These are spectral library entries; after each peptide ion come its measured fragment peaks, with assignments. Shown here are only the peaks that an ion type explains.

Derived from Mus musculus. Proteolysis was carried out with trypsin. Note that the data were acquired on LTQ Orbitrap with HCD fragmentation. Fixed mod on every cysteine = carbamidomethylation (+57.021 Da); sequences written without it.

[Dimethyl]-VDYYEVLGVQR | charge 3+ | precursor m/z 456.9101
129.102 37 internal-GV-CO
136.076 59 Imm-Y
157.097 35 internal-GV
158.092 33 y1-NH3
171.113 20 internal-LG
175.119 213 y1
228.134 13 internal-VQ
243.134 193 b2
285.157 26 internal-GVQ
286.151 138 y2-NH3
286.680 12 y5(2+)
299.139 28 internal-YY-CO
303.178 116 y2
327.135 22 internal-YY
378.203 14 a3
385.220 13 y3-NH3
402.247 99 y3
406.198 303 b3
442.241 58 y4-NH3
459.268 999 y4
541.266 121 a4
555.326 22 y5-NH3
569.261 236 b4
572.352 423 y5
670.310 47 a5
671.421 50 y6
698.304 395 b5
797.368 36 b6
Conf.: 90%

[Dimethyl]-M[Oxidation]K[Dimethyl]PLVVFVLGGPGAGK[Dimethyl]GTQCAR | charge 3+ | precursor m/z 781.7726
120.081 259 Imm-F
175.119 207 y1
183.148 107 internal-PL-CO
211.144 255 internal-PL
219.149 68 internal-VF-CO
247.144 109 internal-VF
268.202 106 b2-CH4SO
310.212 354 internal-PLV
346.212 127 internal-VVF
370.742 122 b6(2+)
409.280 170 internal-PLVV
444.275 93 b7(2+)
478.339 86 b4-CH4SO
542.336 84 b4
556.350 175 internal-PLVVF
565.790 420 y11(2+)
577.411 193 b5-CH4SO
594.301 336 y12(2+)
622.814 391 y13(2+)
641.405 266 b5
655.421 72 internal-PLVVFV
676.479 249 b6-CH4SO
679.350 266 y14(2+)
692.313 297 y6
712.473 60 a6
728.887 95 y15(2+)
740.475 403 b6
802.418 187 y16(2+)
823.544 288 b7-CH4SO
848.439 91 y7
851.955 149 y17(2+)
887.546 343 b7
901.493 109 y18(2+)
905.462 286 y8
922.612 144 b8-CH4SO
976.498 121 y9
986.612 114 b8
1006.563 409 y20(2+)
1007.062 565 y20(2+) isotope
1033.530 129 y10
1084.625 267 y21(2+)
1130.572 373 y11
1187.593 272 y12
1227.585 146 y13-NH3
1244.614 999 y13
1357.701 528 y14
1456.754 196 y15
1603.842 211 y16
Conf.: 90%